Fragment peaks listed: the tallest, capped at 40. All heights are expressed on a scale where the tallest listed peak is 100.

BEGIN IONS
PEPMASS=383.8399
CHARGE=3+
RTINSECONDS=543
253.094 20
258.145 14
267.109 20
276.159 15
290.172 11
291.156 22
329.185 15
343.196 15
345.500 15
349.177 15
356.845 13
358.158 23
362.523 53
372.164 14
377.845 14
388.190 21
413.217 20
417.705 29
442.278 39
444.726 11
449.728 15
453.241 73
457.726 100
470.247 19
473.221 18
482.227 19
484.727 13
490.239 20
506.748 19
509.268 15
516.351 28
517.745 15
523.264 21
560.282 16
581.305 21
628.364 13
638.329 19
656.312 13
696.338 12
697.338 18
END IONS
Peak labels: 276.159 is y2 +EK | 413.217 is y3 +H | 560.282 is y4 +F | 697.338 is y5 +H | 349.177 is y5++ | 417.705 is y6++ +H | 482.227 is y7++ +E | 517.745 is y8++ +A | 345.500 is y8+++ | 258.145 is y2-H2O | 473.221 is y7-H2O++
Hits:
* DAEHHFHEK (almost certain, 99%)
Modifications: none | Molecular formula: C50H68N16O16 | Mass error: -1.8 ppm | Explained intensity: 22% | Cleavages seen: 7 of 8 | Measured neutral mass: 1148.498 Da | Order not fixed by the main ion series: E8-K9

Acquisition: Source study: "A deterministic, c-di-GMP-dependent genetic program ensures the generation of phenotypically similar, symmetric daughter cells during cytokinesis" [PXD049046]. Species: Myxococcus xanthus. Conditions of this sample: material: cells; treatment: biotin 100 µM and cephalexin 35 µg/ml; time: 4 h; medium: 1% CTT liquid medium; extract: streptavidin enrichment of biotinylated proteins, on-bead tryptic digest. Protease: trypsin. For these measurements the instrument was Orbitrap Exploris 480 and fragmentation was done by HCD.